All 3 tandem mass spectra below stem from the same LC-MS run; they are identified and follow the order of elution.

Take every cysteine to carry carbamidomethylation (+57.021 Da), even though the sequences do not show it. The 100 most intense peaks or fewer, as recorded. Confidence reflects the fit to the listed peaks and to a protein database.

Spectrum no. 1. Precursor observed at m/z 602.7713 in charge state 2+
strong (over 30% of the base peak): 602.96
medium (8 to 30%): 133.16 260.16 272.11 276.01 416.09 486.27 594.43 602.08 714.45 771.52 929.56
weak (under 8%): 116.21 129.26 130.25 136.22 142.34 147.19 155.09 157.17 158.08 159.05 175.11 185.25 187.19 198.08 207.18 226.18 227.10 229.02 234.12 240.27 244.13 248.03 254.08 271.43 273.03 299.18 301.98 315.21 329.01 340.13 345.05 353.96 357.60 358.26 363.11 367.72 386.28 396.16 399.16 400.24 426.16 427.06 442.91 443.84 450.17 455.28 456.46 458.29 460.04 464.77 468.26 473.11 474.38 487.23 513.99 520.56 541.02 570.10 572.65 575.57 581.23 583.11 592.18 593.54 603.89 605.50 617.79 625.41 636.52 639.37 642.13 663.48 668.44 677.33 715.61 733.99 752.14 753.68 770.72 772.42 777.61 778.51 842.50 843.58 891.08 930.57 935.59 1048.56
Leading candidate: DCSAGPMPEIK
Confidence: 99%
Molecular formula: C49H81N13O18S2; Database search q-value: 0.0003
Peak identities:
- 147.19: y1
- 248.03: a2
- 260.16: y2
- 276.01: b2
- 345.05: b3-H2O
- 363.11: b3
- 386.28: y7^2
- 416.09: b4-H2O
- 468.26: y4-H2O
- 473.11: b5-H2O
- 486.27: y4
- 487.23: y4 13C
- 714.45: y6
- 715.61: y6 13C
- 771.52: y7
- 772.42: y7 13C
- 842.50: y8
- 843.58: y8 13C
- 929.56: y9
- 930.57: y9 13C

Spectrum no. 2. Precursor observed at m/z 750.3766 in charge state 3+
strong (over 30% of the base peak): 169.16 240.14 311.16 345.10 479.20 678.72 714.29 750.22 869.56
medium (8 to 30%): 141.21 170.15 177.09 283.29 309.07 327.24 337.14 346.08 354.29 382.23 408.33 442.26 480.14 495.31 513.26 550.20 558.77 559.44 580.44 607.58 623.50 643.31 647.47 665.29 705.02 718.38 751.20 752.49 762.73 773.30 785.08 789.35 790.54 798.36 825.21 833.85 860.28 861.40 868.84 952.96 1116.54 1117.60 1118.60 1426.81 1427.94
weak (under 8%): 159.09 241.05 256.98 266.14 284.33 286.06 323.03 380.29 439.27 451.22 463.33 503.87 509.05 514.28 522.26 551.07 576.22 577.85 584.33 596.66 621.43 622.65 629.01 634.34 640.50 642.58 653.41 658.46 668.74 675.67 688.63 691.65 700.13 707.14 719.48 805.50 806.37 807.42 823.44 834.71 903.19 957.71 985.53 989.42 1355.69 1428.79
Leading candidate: RPGMPSFSQQPAAAPAAAPAPAAS
Confidence: 99%
Molecular formula: C98H153N29O30S; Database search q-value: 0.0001
Peak identities:
- 159.09: y2-H2O
- 177.09: y2
- 283.29: a3
- 311.16: b3
- 345.10: y4
- 442.26: b4
- 513.26: y6
- 514.28: y6 13C
- 522.26: b5-NH3
- 558.77: b10^2
- 584.33: y7
- 607.58: b11^2
- 643.31: b12^2
- 678.72: b13^2
- 705.02: b14-H2O^2
- 714.29: b14^2
- 762.73: b15^2
- 773.30: b7
- 798.36: b16^2
- 823.44: y10
- 833.85: b17^2
- 860.28: b8
- 861.40: b8 13C
- 868.84: b18^2
- 952.96: b20^2
- 1116.54: b10
- 1355.69: b13
- 1426.81: b14
- 1427.94: b14 13C

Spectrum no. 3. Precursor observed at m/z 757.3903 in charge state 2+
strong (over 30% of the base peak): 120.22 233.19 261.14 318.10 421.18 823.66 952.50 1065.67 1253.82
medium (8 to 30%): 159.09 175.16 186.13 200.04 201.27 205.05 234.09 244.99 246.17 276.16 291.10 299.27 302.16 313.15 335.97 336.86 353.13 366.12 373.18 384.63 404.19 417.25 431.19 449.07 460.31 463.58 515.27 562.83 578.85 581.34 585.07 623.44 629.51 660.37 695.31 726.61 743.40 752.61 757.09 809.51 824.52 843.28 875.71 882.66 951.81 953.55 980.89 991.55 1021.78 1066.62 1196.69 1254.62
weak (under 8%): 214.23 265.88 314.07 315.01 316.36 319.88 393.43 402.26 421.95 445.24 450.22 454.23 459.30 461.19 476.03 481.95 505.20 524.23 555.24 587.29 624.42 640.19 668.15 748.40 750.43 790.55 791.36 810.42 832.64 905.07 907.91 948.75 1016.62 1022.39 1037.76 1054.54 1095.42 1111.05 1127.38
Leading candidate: IFGMIEAEYALTR
Confidence: 99%
Molecular formula: C69H108N16O20S; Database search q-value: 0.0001
Peak identities:
- 120.22: imm F
- 175.16: y1
- 233.19: a2
- 261.14: b2
- 276.16: y2
- 318.10: b3
- 421.18: a4
- 431.19: b4-H2O
- 449.07: b4
- 460.31: y4
- 461.19: y4 13C
- 623.44: y5
- 624.42: y5 13C
- 748.40: parent-H2O^2
- 752.61: y6
- 823.66: y7
- 824.52: y7 13C
- 952.50: y8
- 953.55: y8 13C
- 1054.54: b9
- 1065.67: y9
- 1066.62: y9 13C
- 1196.69: y10
- 1253.82: y11
- 1254.62: y11 13C

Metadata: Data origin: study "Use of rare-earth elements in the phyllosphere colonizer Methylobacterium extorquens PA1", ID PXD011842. Sampled organism(s): Methylorubrum extorquens PA1. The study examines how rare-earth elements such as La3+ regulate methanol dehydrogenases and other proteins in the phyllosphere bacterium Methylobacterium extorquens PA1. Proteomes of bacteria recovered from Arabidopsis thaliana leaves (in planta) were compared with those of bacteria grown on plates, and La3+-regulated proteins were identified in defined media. Conditions of this sample: strain: PA1; material: bacterial cells. The peptides come from proteins digested with trypsin. Measured on Orbitrap Fusion (HCD). The fragment scans are low resolution (about ±0.5 m/z).